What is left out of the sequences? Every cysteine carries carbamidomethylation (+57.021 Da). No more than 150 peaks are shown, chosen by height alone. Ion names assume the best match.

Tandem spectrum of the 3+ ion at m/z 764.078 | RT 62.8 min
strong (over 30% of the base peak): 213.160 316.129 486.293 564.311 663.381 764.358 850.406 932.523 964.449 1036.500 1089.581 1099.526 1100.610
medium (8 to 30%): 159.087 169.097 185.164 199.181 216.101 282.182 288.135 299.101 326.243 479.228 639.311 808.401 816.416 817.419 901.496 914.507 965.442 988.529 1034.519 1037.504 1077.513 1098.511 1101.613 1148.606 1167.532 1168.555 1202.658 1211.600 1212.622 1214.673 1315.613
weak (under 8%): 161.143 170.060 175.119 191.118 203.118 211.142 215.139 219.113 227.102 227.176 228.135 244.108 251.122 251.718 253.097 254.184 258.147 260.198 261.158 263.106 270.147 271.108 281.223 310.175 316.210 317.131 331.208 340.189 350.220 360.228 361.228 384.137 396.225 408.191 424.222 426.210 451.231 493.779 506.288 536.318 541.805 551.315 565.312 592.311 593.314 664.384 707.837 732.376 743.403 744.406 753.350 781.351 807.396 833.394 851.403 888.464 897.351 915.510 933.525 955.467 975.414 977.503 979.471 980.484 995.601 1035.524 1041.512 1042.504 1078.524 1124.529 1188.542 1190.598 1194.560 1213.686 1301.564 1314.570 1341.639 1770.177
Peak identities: int(PAT) at 270.147 | int(PAI) at 282.182 | y2 at 310.175 | int(VHL) at 350.220 | y3 at 424.222 | b4 at 451.231 | b10-18^2+ at 506.288 | a5 at 536.318 | b11-18^2+ at 541.805 | int(PATPAI) at 551.315 | b5 at 564.311 | b5 iso1 at 565.312 | y6 at 639.311 | b6 at 663.381 | b6 iso1 at 664.384 | y7 at 753.350 | y8-17 at 833.394 | y8 at 850.406 | y8 iso1 at 851.403 | b9-18 at 914.507 | b9-18 iso1 at 915.510 | b9 at 932.523 | b9 iso1 at 933.525 | y9 at 964.449 | y10 at 1077.513 | y10 iso1 at 1078.524 | b11 at 1100.610 | b11 iso1 at 1101.613 | y11 at 1190.598 | b12 at 1213.686
Leading candidate: VDVHLVPATPAIINPNGGTNYK (99%)
Mods: none; Formula: C103H164N28O31; Calculated mass: 2289.2117 Da; Matched intensity: 33%; Bonds covered: 12 of 21; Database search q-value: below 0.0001; Taxon: Sordaria macrospora; Precursor neutral mass: 2289.212 Da
Further peaks fit a co-eluting peptide: VLFMGYEEVQGVR, 2+, precursor 763.89. Ions: y1 at 175.119 | b2 at 213.160 | y3 at 331.208 | b3 at 360.228 | y7 at 816.416 | y9 at 1036.500

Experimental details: The material is from Sordaria macrospora. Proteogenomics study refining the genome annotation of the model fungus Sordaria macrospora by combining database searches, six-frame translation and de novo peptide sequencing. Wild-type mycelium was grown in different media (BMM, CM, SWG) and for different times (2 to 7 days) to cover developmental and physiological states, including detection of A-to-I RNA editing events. Conditions of this sample: strain: R19027 (wild type); genotype: wild type; genome: PRJNA391581; material: mycelium; time: 7 days; medium: BMM liquid medium; method: trypsin digestion, pH 8. Proteins were proteolysed with trypsin.